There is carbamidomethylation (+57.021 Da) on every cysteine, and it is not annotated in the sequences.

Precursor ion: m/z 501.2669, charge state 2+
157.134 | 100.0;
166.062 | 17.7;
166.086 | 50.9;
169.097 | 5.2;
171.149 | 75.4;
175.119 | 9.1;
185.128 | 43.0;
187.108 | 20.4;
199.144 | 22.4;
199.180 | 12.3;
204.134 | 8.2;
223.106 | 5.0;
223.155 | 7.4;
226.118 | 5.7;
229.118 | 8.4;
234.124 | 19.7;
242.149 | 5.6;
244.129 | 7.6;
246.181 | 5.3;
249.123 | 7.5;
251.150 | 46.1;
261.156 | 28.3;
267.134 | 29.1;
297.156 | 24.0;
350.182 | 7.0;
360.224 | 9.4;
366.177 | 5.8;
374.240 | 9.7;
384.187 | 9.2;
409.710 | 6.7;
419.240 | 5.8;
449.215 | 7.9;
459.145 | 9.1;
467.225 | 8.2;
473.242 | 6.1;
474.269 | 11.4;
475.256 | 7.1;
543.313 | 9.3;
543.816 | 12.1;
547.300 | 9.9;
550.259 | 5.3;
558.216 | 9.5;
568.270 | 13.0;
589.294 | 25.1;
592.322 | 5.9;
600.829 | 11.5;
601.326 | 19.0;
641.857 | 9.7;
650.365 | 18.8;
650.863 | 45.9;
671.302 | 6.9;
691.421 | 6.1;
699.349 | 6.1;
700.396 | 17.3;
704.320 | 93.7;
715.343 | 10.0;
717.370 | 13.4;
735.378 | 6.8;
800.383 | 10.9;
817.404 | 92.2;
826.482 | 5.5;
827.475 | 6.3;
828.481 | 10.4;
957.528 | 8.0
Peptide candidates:
1. ALIDDNNVK: 0.99
Modifications: none
Chemical formula: C42H72N12O16
Share of listed intensity explained: 35%
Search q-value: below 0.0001
Source protein: Acriflavin resistance protein AcrE (acrE, O66917)
Protein's organism: Aquifex aeolicus
Measured neutral mass: 1000.519 Da
Ion assignments: 157.134 a(2); 185.128 b(2); 246.181 y(2); 360.224 y(3); 459.145 internal DDNN; 474.269 y(4); 589.294 y(5); 704.320 y(6); 800.383 y(7)-NH3; 817.404 y(7)

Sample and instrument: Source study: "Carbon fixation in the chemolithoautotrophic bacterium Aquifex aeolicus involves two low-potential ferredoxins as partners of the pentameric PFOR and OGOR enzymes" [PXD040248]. The sample derives from Aquifex aeolicus. Digestion: trypsin. Instrument: Q Exactive (fragmentation by HCD).